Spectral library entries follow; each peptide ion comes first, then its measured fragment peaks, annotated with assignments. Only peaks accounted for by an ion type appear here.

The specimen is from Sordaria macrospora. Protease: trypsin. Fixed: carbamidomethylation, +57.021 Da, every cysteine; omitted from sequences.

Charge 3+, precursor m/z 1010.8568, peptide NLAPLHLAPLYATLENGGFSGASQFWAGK
211.144 6 <PL internal>,
215.138 8 <TL internal>,
228.134 37 <b2+>,
243.134 4 <LE internal>,
275.171 60 <y3+>,
299.170 21 <b3+>,
348.201 4 <PLH internal>,
374.206 7 <PLY internal>,
461.248 55 <y4+>,
532.323 24 <PLHLA internal>,
608.318 37 <y5+>,
646.365 9 <b6+>,
731.455 4 <a7+>,
736.384 11 <y6+>,
759.447 23 <b7+>,
813.466 9 <b8-NH3+>,
823.408 49 <y7+>,
830.490 94 <b8+>,
894.450 19 <y8+>,
951.469 66 <y9+>,
1038.500 100 <y10+>,
1040.631 56 <b10+>,
1185.566 32 <y11+>,
1203.693 62 <b11+>,
1242.574 36 <y12+>,
1274.727 50 <b12+>,
1299.605 62 <y13+>,
1357.738 39 <b13-H2O+>,
1358.760 17 <b13-NH3+>,
1375.747 18 <b13+>,
1396.612 9 <y14-NH3+>,
1413.659 48 <y14+>,
1488.837 13 <b14+>,
1524.667 14 <y15-H2O+>,
1525.670 16 <y15-NH3+>,
1542.700 18 <y15+>,
1655.803 4 <y16+>
Estimated probability: 99%

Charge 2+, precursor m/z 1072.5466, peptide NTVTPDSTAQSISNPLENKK
188.103 6 <a2+>,
198.087 6 <b2-H2O+>,
201.123 10 <TV internal>,
216.098 23 <b2+>,
243.144 2 <NK internal>,
275.207 3 <y2+>,
287.171 5 <a3+>,
297.156 13 <b3-H2O+>,
300.119 2 <PDS internal>,
302.171 3 <TVT internal>,
315.166 14 <b3+>,
389.250 9 <y3+>,
398.204 9 <b4-H2O+>,
399.186 5 <b4-NH3+>,
401.167 2 <TPDS internal>,
416.213 21 <b4+>,
472.202 3 <PDSTA internal>,
518.294 5 <y4+>,
600.258 6 <PDSTAQ internal>,
728.430 28 <y6+>,
758.902 5 <y14++>,
798.358 2 <b8-H2O+>,
816.413 3 <y15++>,
842.471 8 <y7+>,
864.941 47 <y16++>,
869.405 3 <b9-H2O+>,
887.418 3 <b9+>,
906.463 3 <y17-H2O++>,
906.946 2 <y17-NH3++>,
915.466 27 <y17++>,
929.509 26 <y8+>,
965.000 8 <y18++>,
1042.588 9 <y9+>,
1084.496 2 <b11-H2O+>,
1102.497 3 <b11+>,
1129.620 25 <y10+>,
1197.573 2 <b12-H2O+>,
1240.650 6 <y11-NH3+>,
1257.679 13 <y11+>,
1328.718 19 <y12+>,
1429.762 8 <y13+>,
1516.789 18 <y14+>,
1631.821 6 <y15+>,
1710.859 27 <y16-H2O+>,
1728.877 100 <y16+>,
1829.929 26 <y17+>
Estimated probability: 99%

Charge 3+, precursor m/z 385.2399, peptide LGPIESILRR
86.097 91 <imm L/I>,
112.087 4 <imm R-NH3>,
127.086 8 <GP-CO internal>,
143.118 9 <a2+>,
155.081 13 <GP internal>,
171.113 12 <b2+>,
175.119 23 <y1+>,
183.149 22 <PI-CO internal>,
211.144 6 <PI internal>,
240.169 3 <a3+>,
268.167 2 <b3+>,
314.192 2 <y2-NH3+>,
328.538 36 <y8+++>,
340.188 2 <PIE internal>,
387.233 31 <y6++>,
427.278 3 <y3-NH3+>,
435.268 1 <y7-NH3++>,
443.776 49 <y7++>,
483.297 1 <y8-H2O++>,
483.791 3 <y8-NH3++>,
492.303 50 <y8++>,
520.814 100 <y9++>,
540.363 1 <y4-NH3+>,
557.393 1 <y4+>,
627.393 8 <y5-NH3+>,
644.417 20 <y5+>,
755.454 5 <y6-H2O+>,
756.434 11 <y6-NH3+>,
773.462 5 <y6+>,
869.516 2 <y7-NH3+>,
1022.609 7 <y9-H2O+>
Estimated probability: 99%

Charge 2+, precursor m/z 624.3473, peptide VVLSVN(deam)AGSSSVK
86.095 45 <imm L/I>,
129.102 7 <y1-H2O+>,
130.087 3 <y1-NH3+>,
147.113 5 <y1+>,
159.113 4 <SV-CO internal>,
171.149 77 <a2+>,
173.129 8 <LS-CO internal>,
185.164 5 <VL-CO internal>,
187.107 3 <SV internal>,
199.144 81 <b2+>,
201.123 14 <LS internal>,
213.159 4 <VL internal>,
282.180 12 <VLS-H2O internal>,
300.191 3 <VLS internal>,
312.228 10 <b3+>,
333.213 4 <y3+>,
381.249 18 <b4-H2O+>,
399.260 7 <b4+>,
420.244 4 <y4+>,
425.218 3 <y9++>,
507.275 3 <y5+>,
564.298 19 <y6+>,
617.322 3 <y7-H2O+>,
635.334 36 <y7+>,
732.350 5 <y8-H2O+>,
750.362 100 <y8+>,
849.432 33 <y9+>,
918.448 4 <y10-H2O+>,
936.463 60 <y10+>,
1049.547 55 <y11+>
Estimated probability: 99%